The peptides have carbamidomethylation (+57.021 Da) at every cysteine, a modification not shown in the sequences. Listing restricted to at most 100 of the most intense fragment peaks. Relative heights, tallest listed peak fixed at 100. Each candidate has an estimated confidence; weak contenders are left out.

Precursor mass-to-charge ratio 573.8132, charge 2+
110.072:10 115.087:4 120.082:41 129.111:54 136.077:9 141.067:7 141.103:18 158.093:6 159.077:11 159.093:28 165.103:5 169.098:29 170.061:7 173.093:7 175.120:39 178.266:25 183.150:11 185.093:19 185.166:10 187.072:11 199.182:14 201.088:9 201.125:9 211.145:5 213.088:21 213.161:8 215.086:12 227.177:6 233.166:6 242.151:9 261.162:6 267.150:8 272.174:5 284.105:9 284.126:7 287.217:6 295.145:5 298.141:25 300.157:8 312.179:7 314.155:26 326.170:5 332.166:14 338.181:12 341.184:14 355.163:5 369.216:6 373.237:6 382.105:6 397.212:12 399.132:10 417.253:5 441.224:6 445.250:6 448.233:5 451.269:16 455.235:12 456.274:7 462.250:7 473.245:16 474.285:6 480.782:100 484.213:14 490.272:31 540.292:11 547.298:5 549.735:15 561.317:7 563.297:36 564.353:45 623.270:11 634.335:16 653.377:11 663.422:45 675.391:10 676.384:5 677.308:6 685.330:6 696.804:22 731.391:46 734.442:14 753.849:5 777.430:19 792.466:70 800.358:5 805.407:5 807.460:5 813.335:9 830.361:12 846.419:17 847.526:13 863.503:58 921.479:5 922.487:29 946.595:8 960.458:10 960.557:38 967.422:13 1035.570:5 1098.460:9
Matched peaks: Y immonium (136.077), y1-NH3 (158.093), a2 (159.077), y1 (175.120), b2 (187.072), b3 (284.126), int PAQ[Deamidated] (298.141), int AQ[Deamidated]V (300.157), y2 (338.181), b4 (355.163), int PAQ[Deamidated]V (397.212), y3 (451.269), y8^2 (480.782), y4 (564.353), y5 (663.422), y6 (792.466), y7 (863.503), y8 (960.557)
Suggested sequence: ADPAQ[Deamidated]VLLYR
Certainty: near certain, 99%
Other contenders: nothing close
Modifications: deamidation on Q5 | Mass error: +3.3 ppm | Explained intensity: 34% | Cleavages seen: 8 of 9 | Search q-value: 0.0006 | Source protein: Exopolysaccharide export protein (pssN, Q2K587) | Position in protein: 301-310 | Organism: Rhizobium etli | Precursor neutral mass: 1145.612 Da

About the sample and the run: The biological material was derived from Rhizobium etli CFN 42. Experimental condition: strain: CFN42; material: bacteroids from root nodules; setting: symbiosis with Phaseolus vulgaris; time: 18 days post-inoculation. Peptides were generated by digestion with trypsin. Spectra were acquired by HCD fragmentation; the instrument was LTQ.